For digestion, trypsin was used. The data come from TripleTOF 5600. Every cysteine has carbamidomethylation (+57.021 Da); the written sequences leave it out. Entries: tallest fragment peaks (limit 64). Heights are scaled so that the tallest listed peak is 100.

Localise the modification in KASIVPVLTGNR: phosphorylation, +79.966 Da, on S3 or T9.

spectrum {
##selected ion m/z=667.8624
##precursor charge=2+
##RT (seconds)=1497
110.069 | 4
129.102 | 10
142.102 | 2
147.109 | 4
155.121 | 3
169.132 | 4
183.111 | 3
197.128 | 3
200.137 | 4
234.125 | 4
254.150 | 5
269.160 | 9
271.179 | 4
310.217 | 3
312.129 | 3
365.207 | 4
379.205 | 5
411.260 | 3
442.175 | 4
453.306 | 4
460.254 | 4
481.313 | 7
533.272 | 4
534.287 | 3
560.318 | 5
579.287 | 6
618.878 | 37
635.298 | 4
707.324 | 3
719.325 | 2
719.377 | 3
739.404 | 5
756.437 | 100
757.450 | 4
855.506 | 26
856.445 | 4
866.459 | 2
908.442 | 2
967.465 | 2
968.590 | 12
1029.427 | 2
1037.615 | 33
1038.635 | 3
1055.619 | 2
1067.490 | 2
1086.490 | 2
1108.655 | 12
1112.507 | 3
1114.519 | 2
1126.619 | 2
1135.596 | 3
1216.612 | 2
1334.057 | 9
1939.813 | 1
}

KAS[+79.9663]IVPVLTGNR, with S3 as the site. y7 at 756.437, y8 at 855.506 and y9 at 968.590 can be matched with the modification on S3, but not with it on T9.

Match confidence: secure, 99%
Assigned peaks:
560.318 y5
756.437 y7
855.506 y8
968.590 y9
1135.596 y10
200.137 b2
579.287 b5
739.404 y7-NH3
1037.615 y10-H3PO4
1108.655 y11-H3PO4
183.111 b2-NH3
269.160 b3-H3PO4
481.313 b5-H3PO4
379.205 b7-H2O²⁺
618.878 parent-H3PO4²⁺
169.132 internal VP-CO
197.128 internal VP
411.260 internal PVLT